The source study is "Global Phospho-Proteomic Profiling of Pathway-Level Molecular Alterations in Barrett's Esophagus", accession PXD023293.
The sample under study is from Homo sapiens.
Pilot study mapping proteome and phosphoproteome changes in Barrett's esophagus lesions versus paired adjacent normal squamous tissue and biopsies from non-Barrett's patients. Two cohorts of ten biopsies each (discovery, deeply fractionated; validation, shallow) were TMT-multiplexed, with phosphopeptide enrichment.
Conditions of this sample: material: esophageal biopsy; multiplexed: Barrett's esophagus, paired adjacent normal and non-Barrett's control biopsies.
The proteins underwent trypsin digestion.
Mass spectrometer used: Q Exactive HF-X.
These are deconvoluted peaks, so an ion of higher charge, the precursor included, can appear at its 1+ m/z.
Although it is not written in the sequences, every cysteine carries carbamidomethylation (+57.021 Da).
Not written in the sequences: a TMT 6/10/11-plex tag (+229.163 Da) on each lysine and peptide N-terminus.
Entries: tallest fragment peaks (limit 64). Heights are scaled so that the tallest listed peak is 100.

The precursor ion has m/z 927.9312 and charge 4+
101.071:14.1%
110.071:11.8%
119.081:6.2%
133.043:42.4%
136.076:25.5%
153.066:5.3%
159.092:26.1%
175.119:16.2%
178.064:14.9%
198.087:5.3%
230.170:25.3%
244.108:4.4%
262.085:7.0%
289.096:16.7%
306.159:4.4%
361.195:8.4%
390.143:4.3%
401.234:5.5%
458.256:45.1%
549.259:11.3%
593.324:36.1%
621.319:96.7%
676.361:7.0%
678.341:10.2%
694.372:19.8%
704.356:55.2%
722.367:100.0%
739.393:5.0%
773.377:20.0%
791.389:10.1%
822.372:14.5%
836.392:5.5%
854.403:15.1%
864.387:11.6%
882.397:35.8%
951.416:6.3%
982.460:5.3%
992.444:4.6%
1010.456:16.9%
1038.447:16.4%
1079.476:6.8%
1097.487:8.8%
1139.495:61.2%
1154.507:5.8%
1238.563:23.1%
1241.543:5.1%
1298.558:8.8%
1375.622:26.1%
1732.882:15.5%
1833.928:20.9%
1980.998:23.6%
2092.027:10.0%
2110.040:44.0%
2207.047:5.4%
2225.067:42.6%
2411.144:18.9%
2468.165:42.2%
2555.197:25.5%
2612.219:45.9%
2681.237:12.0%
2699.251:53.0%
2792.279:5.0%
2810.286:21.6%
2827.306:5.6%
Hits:
- GGGGYTCQSGSGWDEFTKHVTSECLGWMR, 0.99
Modifications: only the fixed ones; Formula: C154[13C]8H240N42[15N]2O50S3; Theoretical neutral mass: 3707.6961 Da; Precursor error: -0.1 ppm; Bond coverage: 24 of 28; Protein match: Desmoplakin (DSP, P15924); Residues: 168-196; Precursor neutral mass: 3707.696 Da
Labelled peaks:
y1: 175.119
y2: 306.159
y4: 549.259
y6: 822.372
y7: 951.416
y8: 1038.447
y9: 1139.495
y10: 1238.563
y11: 1375.622
y12: 1732.882
y13: 1833.928
y14: 1980.998
y15: 2110.040
y16: 2225.067
y17: 2411.144
y18: 2468.165
y19: 2555.197
y20: 2612.219
y21: 2699.251
y22: 2827.306
b3: 401.234
b4: 458.256
b5: 621.319
b6: 722.367
b7: 882.397
b8: 1010.456
b9: 1097.487
b10: 1154.507
b11: 1241.543
b12: 1298.558
y15-H2O: 2092.027
y16-H2O: 2207.047
y21-H2O: 2681.237
y22-NH3: 2810.286
b6-H2O: 704.356
b7-H2O: 864.387
b8-H2O: 992.444
b9-H2O: 1079.476
a5: 593.324
a6: 694.372
a7: 854.403
a8: 982.460
internal GW: 244.108
internal TC: 262.085
internal CQ: 289.096
internal TCQ: 390.143
imm. Q: 101.071
imm. H: 110.071
imm. C(cam): 133.043
imm. Y: 136.076
imm. W: 159.092
intact tag: 230.170